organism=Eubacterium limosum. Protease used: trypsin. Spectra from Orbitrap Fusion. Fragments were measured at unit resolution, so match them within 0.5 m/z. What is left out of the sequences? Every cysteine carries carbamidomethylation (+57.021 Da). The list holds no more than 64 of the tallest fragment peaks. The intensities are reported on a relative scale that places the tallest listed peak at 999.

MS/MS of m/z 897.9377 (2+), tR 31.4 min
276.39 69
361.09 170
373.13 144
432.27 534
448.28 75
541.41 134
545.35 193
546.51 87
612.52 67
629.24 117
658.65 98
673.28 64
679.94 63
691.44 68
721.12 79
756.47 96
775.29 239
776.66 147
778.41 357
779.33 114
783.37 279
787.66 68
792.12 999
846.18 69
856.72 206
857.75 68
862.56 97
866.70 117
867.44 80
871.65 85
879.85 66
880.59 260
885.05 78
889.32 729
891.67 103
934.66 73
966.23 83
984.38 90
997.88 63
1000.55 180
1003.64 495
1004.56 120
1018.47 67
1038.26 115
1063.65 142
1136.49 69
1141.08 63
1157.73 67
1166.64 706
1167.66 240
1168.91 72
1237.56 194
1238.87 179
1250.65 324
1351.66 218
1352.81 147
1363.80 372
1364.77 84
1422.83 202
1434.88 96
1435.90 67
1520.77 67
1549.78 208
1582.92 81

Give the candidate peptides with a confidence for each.
IVCANAYTDELIADAR [99%]

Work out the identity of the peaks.
361.09 y3+, 432.27 y4+, 545.35 y5+, 658.65 y6+, 787.66 y7+, 1003.64 y9+, 1166.64 y10+, 1237.56 y11+, 1351.66 y12+, 1422.83 y13+, 1582.92 y14+, 792.12 y14++, 373.13 b3+, 629.24 b6+, 1250.65 b11+, 1363.80 b12+, 1434.88 b13+, 1549.78 b14+, 541.41 b5-NH3+, 612.52 b6-NH3+, 775.29 b7-NH3+, 889.32 precursor-H2O++, 546.51 y5+ isotope, 1004.56 y9+ isotope, 1167.66 y10+ isotope, 1352.81 y12+ isotope, 1364.77 b12+ isotope, 1435.90 b13+ isotope

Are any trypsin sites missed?
None present.

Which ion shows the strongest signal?
At m/z 792.12: y14++, corresponding to the last 14 residues (CANAYTDELIADAR), charge 2+.

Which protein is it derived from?
Flavodoxin family protein (B2M23_14270, A0AAC9QYE1), residues 160 to 175; the same sequence is also encoded elsewhere (other genes: 1).